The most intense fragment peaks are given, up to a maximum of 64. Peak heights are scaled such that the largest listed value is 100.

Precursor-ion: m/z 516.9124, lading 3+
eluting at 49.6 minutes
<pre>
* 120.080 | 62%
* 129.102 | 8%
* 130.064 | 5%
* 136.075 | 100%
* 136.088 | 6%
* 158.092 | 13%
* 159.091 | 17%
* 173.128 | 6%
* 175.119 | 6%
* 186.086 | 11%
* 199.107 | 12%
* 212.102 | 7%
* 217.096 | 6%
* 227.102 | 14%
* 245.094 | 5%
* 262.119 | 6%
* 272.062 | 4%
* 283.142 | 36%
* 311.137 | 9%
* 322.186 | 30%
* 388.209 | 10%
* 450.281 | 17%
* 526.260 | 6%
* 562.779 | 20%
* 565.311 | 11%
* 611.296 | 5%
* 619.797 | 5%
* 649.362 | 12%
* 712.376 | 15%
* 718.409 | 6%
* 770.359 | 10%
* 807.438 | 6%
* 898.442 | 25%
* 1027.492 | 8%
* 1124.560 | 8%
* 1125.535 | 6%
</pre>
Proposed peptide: YFNPEWFDFRK
Chance of being right: 99%
Other contenders: none close
Elemental formula: C77H97N17O18 | Precursor mass error: -2.8 ppm | Share of listed intensity explained: 72% | Species: Caenorhabditis elegans | Order not fixed by the main ion series: Y1-F2, F9-K11
Fragment ions:
450.281  y3
565.311  y4
712.376  y5
898.442  y6
1027.492  y7
1124.560  y8
562.779  y8++
619.797  y9++
311.137  b2
129.102  y1-H2O
611.296  y9-NH3++
283.142  a2
199.107  internal PE-CO
212.102  internal NP
227.102  internal PE
262.119  internal FN
120.080  imm F
136.075  imm Y
159.091  imm W

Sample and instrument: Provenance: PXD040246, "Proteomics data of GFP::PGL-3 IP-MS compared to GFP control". Source species: Caenorhabditis elegans. Recorded for this sample: material: embryos; treatment: heat stress (26 °C); extract: GFP-Trap immunoprecipitation. The digesting enzyme was trypsin. Setup: Orbitrap Exploris 480, HCD.